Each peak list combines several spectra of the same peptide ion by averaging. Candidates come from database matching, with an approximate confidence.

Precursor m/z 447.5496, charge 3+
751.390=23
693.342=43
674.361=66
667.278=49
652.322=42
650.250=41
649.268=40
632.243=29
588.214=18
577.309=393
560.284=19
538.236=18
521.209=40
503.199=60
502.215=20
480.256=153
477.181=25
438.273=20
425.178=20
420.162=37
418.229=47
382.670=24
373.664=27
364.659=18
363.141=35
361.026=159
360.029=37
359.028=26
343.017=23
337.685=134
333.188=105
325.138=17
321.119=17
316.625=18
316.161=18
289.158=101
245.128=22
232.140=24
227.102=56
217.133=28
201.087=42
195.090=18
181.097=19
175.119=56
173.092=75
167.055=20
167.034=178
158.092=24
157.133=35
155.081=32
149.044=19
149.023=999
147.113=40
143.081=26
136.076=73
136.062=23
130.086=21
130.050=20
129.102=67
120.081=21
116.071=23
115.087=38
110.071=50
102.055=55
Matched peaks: 175.119 = y1 +R; 232.140 = y2 +G; 333.188 = y3 +T; 480.256 = y4 +F; 577.309 = y5 +P; 289.158 = y5(2+); 674.361 = y6 +P; 337.685 = y6(2+); 538.236 = b5; 667.278 = b6 +E; 382.670 = b7(2+) +P; 158.092 = y1-NH3; 316.161 = y3-NH3; 560.284 = y5-NH3; 363.141 = b3-NH3; 420.162 = b4-NH3; 521.209 = b5-NH3; 649.268 = b6-H2O; 650.250 = b6-NH3; 325.138 = b6-H2O(2+); 373.664 = b7-H2O(2+); 425.178 = internal-HGTE; 102.055 = immonium E; 110.071 = immonium H; 120.081 = immonium F
Likeliest peptide: QNHGTEPPFTGR - 0.99
Mods: none
Chemical formula: C57H85N19O19
Calculated mass: 1339.6269 Da
Intensity explained: 38%
Backbone bonds with an ion: 7 of 11
Organism: Escherichia coli

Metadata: Source species: Escherichia coli. Which fragmentation method? HCD.